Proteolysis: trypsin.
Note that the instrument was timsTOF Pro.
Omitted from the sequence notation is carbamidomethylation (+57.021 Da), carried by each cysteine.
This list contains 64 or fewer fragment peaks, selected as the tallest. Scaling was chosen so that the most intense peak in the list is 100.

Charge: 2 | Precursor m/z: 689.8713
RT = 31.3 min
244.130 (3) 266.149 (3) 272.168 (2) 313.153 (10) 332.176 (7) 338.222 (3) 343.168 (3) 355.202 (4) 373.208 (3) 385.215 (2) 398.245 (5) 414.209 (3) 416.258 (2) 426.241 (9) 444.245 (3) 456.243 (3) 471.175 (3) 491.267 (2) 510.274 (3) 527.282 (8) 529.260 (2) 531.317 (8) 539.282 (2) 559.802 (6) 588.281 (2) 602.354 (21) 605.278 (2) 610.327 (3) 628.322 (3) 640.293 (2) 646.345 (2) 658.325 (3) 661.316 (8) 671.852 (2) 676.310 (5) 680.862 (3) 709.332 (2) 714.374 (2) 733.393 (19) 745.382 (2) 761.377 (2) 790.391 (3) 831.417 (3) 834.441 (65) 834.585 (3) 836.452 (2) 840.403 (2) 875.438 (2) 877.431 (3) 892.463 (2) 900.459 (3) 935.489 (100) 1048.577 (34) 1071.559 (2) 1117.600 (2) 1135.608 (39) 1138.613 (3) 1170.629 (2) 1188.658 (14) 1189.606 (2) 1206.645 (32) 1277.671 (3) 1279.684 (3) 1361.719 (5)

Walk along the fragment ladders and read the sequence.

The precursor, m/z 689.8713 with charge state 2+, has neutral mass 1377.728 Da.

y series | from C-terminus | start H2O + H+ (19.018):
y ion 531.317: +512.299 = an unresolved gap
y ion 602.354: +71.037 = A
y ion 733.393: +131.039 = M
y ion 834.441: +101.048 = T
y ion 935.489: +101.048 = T
y ion 1048.577: +113.088 = L/I
y ion 1135.608: +87.031 = S
y ion 1206.645: +71.037 = A
y ion 1277.671: +71.026 = A
Intact peptide (MH+) less the final y ion: 101.06 = T

b ladder from the N-terminus, baseline proton = 1.007:
b ion 244.130: +243.123 = a gap that could be D + K, or R + S
b ion 444.245: +200.115 = a gap that could be L/I + S, or T + V
b ion 646.345: +202.100 = tentatively T + T

Reading, N- to C-terminus: TAASLTTMA<512.299> (unresolved stretches are given as masses). I and L are not distinguished.

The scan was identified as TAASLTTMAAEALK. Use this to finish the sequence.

The gap of 512.299 is AEALK, calculated 512.296.
Peptide mass: 1377.717 Da (calculated).

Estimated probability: 99%
Explained peaks: 244.13 -> b3, 313.15 -> b4-H2O, 373.21 -> internal-ASLT, 426.24 -> b5-H2O, 444.25 -> b5, 527.28 -> b6-H2O, 531.32 -> y5, 602.35 -> y6, 646.35 -> b7, 680.86 -> p-H2O++, 733.39 -> y7, 834.44 -> y8, 935.49 -> y9, 1048.58 -> y10, 1117.60 -> y11-H2O, 1135.61 -> y11, 1189.61 -> y12-NH3, 1206.65 -> y12, 1277.67 -> y13